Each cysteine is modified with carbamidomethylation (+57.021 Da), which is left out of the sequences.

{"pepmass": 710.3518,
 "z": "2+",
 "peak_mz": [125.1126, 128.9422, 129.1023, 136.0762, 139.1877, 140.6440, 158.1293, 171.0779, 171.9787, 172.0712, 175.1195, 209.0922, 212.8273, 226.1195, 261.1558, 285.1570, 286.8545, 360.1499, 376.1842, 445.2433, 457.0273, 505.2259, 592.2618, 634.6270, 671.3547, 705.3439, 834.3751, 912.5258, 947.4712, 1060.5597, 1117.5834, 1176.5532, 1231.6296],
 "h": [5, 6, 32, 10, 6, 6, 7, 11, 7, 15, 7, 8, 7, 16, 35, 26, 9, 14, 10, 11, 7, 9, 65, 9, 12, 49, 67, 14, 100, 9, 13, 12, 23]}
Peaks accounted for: 261.1558 [y2]; 376.1842 [y3]; 505.2259 [y4]; 592.2618 [y5]; 705.3439 [y6]; 834.3751 [y7]; 947.4712 [y8]; 1060.5597 [y9]; 1117.5834 [y10]; 1231.6296 [y11]; 360.1499 [b4]; 129.1023 [y1-H2O]; 171.0779 [b2-H2O]; 172.0712 [NG internal]; 285.1570 [NGL internal]
Interpretation: STNGLLEISEDNK 99%
Precursor mass error: +0.1 ppm
Intensity explained: 75%
From protein: La protein homolog (LOC113506909, A0A7E5WXI8)
Measured neutral mass: 1418.689 Da
Order taken from the database: S1-T2, N12-K13

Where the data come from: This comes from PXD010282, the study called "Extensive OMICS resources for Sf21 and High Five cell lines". Species in the dataset: Spodoptera frugiperda and Trichoplusia ni. Sample details: strain: High Five; material: cells; extract: tryptic peptides, high pH reversed-phase prefractionated; method: MaxQuant Andromeda peak list, HCD FTMS. The enzyme used for digestion was trypsin. Fragments with a clear isotope pattern were recalculated as singly charged ions.